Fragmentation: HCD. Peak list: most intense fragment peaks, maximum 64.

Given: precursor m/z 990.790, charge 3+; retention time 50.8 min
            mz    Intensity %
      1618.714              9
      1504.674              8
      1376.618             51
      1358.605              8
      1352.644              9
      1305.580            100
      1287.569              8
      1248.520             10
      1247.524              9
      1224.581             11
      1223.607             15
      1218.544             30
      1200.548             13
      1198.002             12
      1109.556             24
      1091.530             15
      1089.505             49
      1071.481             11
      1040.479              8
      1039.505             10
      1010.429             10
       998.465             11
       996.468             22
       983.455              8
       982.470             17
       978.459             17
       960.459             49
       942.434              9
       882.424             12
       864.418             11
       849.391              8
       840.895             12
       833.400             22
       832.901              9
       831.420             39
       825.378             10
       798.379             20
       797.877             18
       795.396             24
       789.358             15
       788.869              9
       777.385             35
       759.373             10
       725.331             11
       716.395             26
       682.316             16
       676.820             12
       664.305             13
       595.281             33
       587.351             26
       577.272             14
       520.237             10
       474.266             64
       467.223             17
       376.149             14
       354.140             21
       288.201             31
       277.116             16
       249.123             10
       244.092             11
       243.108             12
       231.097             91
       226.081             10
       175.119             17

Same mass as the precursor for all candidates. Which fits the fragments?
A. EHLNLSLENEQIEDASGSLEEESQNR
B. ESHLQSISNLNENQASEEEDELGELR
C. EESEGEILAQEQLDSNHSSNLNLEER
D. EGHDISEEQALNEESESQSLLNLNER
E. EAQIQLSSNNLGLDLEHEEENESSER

Pick B, ESHLQSISNLNENQASEEEDELGELR. b and y ions matched in the spectrum: 4 for A, 26 for B, 1 for C, 1 for D and 2 for E.

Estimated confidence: 0.99
Assignments:
  175.119 y1
  288.201 y2
  474.266 y4
  587.351 y5
  716.395 y6
  831.420 y7
  960.459 y8
  1089.505 y9
  1218.544 y10
  1305.580 y11
  1376.618 y12
  1504.674 y13
  1618.714 y14
  354.140 b3
  467.223 b4
  595.281 b5
  682.316 b6
  795.396 b7
  882.424 b8
  996.468 b9
  1109.556 b10
  1223.607 b11
  1352.644 b12
  676.820 b12^2
  797.877 b14^2
  833.400 b15^2
  1071.481 y9-18
  1200.548 y10-18
  1287.569 y11-18
  1358.605 y12-18
  577.272 b5-18
  664.305 b6-18
  777.385 b7-18
  864.418 b8-18
  978.459 b9-18
  1091.530 b10-18
  725.331 b13-17^2
  788.869 b14-18^2
  789.358 b14-17^2
  226.081 int. NE-18
  243.108 int. NQ
  244.092 int. NE
  798.379 b14^2 isotope